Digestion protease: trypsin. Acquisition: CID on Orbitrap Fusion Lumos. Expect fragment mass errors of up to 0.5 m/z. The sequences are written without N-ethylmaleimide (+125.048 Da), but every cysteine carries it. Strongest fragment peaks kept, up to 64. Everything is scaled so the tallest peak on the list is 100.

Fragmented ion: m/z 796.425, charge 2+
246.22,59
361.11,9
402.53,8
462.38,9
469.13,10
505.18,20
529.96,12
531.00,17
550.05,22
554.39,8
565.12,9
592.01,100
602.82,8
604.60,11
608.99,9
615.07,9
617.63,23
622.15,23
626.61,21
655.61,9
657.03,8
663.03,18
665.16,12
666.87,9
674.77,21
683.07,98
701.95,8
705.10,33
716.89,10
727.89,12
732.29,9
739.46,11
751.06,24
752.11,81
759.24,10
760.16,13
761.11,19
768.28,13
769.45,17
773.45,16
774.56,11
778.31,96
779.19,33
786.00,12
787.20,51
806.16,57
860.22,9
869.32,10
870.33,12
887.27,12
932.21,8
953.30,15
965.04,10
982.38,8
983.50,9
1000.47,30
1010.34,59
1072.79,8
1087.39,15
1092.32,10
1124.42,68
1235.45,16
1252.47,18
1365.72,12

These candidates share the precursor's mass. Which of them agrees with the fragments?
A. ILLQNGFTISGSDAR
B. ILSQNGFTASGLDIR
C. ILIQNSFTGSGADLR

Answer: A
b and y ions with a match: 18 for A, 5 for B and 9 for C.

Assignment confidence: 0.99
Identified fragments:
246.22,y2
361.11,y3
505.18,y5
592.01,y6
705.10,y7
806.16,y8
953.30,y9
1010.34,y10
1124.42,y11
1252.47,y12
626.61,y12++
1365.72,y13
683.07,y13++
887.27,b8
1000.47,b9
1087.39,b10
1235.45,y12-NH3
565.12,b5-NH3
622.15,b6-NH3
768.28,b7-H2O
769.45,b7-NH3
869.32,b8-H2O
870.33,b8-NH3
982.38,b9-H2O
983.50,b9-NH3
787.20,parent-H2O++